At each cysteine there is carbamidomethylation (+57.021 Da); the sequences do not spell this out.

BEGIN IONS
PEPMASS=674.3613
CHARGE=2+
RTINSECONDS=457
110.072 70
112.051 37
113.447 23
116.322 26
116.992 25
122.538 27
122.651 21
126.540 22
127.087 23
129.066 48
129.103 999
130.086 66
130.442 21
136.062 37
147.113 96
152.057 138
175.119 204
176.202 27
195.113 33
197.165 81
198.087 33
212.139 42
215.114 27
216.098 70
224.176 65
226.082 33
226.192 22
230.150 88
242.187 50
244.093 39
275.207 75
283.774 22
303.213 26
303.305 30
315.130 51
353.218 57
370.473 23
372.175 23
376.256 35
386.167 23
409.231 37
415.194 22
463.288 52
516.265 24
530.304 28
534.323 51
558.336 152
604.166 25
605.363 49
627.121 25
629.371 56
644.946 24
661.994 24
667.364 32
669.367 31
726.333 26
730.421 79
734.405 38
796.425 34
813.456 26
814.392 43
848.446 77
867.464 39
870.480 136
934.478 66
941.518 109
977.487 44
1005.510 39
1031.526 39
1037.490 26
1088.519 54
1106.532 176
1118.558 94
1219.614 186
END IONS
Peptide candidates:
#1 KLEENEAASTKK	99%
Modified residues: none | Chemical formula: C56H98N16O22 | Monoisotopic mass: 1346.7042 Da | Share of listed intensity explained: 48% | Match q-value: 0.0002 | Source protein: SUMO-activating enzyme subunit 2 (Uba2, Q9Z1F9) | Position in protein: 611-622 | Measured neutral mass: 1346.708 Da | Stretches of unproven order: none
Marked peaks:
129.103  y1-H2O
130.086  y1-NH3
147.113  y1
224.176  b2-H2O
242.187  b2
275.207  y2
315.130  int. NEA
353.218  b3-H2O
372.175  int. LEE
376.256  y3
386.167  int. NEAA
463.288  y4
534.323  y5
605.363  y6
726.333  b6-NH3
734.405  y7
814.392  b7
848.446  y8
977.487  y9
1088.519  y10-H2O
1106.532  y10
1219.614  y11

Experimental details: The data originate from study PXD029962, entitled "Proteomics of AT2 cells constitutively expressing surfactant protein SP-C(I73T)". Organism: Mus musculus. Experimental condition: strain: C57BL/6J; material: isolated lung alveolar type 2 cells; genotype: wild type (WT/CreERT). The peptides result from digestion with trypsin. Setup: Q Exactive HF, HCD.